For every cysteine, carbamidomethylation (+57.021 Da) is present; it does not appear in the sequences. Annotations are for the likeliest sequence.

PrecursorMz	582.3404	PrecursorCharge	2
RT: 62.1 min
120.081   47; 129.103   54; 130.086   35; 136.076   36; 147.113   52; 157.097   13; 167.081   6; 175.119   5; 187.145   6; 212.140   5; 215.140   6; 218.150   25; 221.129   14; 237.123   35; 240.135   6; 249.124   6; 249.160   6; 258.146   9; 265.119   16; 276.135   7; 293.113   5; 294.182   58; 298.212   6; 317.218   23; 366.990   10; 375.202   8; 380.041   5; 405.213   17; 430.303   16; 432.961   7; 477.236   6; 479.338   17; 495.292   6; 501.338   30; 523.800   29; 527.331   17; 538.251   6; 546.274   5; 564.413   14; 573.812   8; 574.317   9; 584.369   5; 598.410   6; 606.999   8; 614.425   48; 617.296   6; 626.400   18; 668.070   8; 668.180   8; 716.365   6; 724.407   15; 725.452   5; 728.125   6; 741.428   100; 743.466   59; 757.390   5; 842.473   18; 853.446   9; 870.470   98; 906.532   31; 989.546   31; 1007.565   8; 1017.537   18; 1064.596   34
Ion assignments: {"y1": 147.113, "y2": 218.150, "y3": 317.218, "y4": 430.303, "y5": 501.338, "y6": 614.425, "y7": 743.466, "y8": 906.532, "y9": 1007.565, "y10": 1064.596, "b2": 157.097, "b3": 258.146, "y1-NH3": 130.086, "y9-H2O(2+)": 495.292, "y10-H2O(2+)": 523.800, "b3-H2O": 240.135, "b7-H2O": 716.365, "a2": 129.103, "internal TY-CO": 237.123, "internal TY": 265.119, "internal YQ[Deamidated]": 293.113, "internal LAI": 298.212, "internal YQ[Deamidated]LA": 477.236, "imm. Y": 136.076}
Best candidate: VGTYQ[Deamidated]LAIVAK, confident, 99%
Mods: deamidation on Q5; Formula: C54H90N12O16; Calculated monoisotopic mass: 1162.6598 Da; Mass error: +5.6 ppm; Explained intensity: 47%; From protein: Methylthioribose-1-phosphate isomerase (MRI1, Q9BV20); Protein positions: 260-270; Neutral mass: 1162.666 Da

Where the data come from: This one is from Homo sapiens. The sample: run type: fraction series; strain: HEK293; material: cells; dose: 25 µg peptide; fraction: 06. The proteins underwent trypsin digestion. The fragments were produced by HCD.